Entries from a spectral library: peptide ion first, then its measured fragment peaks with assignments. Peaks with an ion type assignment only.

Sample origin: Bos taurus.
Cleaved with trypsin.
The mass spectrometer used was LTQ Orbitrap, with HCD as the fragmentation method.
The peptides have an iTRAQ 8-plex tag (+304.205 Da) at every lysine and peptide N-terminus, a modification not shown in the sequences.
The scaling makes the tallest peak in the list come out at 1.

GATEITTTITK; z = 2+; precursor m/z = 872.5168
305.21	0.21 <intact tag>
362.23	0.54 <b1>
405.27	0.25 <a2>
433.27	0.43 <b2>
451.32	0.39 <y1>
516.31	0.12 <b3-H2O>
534.32	0.20 <b3>
552.36	0.39 <y2>
635.37	0.17 <a4>
645.35	0.11 <b4-H2O>
663.36	1.00 <b4>
665.45	0.14 <y3>
766.49	0.14 <y4>
776.44	0.65 <b5>
859.48	0.19 <b6-H2O>
867.55	0.11 <y5>
877.49	0.29 <b6>
960.52	0.17 <b7-H2O>
968.58	0.22 <y6>
978.54	0.11 <b7>
1061.58	0.35 <b8-H2O>
1079.58	0.12 <b8>
1081.67	0.10 <y7>
1174.66	0.19 <b9-H2O>
1311.75	0.12 <y9>
Estimated confidence: 0.99

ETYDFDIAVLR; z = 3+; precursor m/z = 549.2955
136.08	0.91 <imm. Y>
175.12	0.38 <y1>
235.11	0.23 <int DF-CO>
263.10	0.16 <int DF>
271.18	0.18 <y2-NH3>
279.10	0.13 <int YD>
288.21	0.13 <y2>
305.21	0.22 <intact tag>
387.27	0.35 <y3>
434.25	0.73 <b1>
458.31	1.00 <y4>
517.29	0.34 <b2-H2O>
535.30	0.47 <b2>
571.39	0.66 <y5>
686.42	0.62 <y6>
698.37	0.12 <b3>
813.39	0.71 <b4>
833.49	0.23 <y7>
948.51	0.30 <y8>
1075.49	0.45 <b6>
Estimated confidence: 0.99

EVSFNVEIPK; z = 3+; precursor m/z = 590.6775
229.12	0.04 <int VE>
262.12	0.06 <int FN>
274.69	0.40 <y2++>
305.21	0.05 <intact tag>
349.15	0.04 <int SFN>
434.25	0.23 <b1>
451.31	0.27 <y1>
505.33	0.03 <a2>
530.36	0.03 <y2-H2O>
533.32	0.22 <b2>
548.37	1.00 <y2>
602.34	0.15 <b3-H2O>
620.35	0.22 <b3>
661.45	0.05 <y3>
739.43	0.03 <a4>
749.41	0.06 <b4-H2O>
767.42	0.16 <b4>
790.49	0.04 <y4>
853.47	0.04 <a5>
881.46	0.61 <b5>
952.53	0.03 <a6>
980.53	0.17 <b6>
1081.58	0.03 <a7>
1092.55	0.04 <b7-NH3>
1109.57	0.33 <b7>
Estimated confidence: 0.99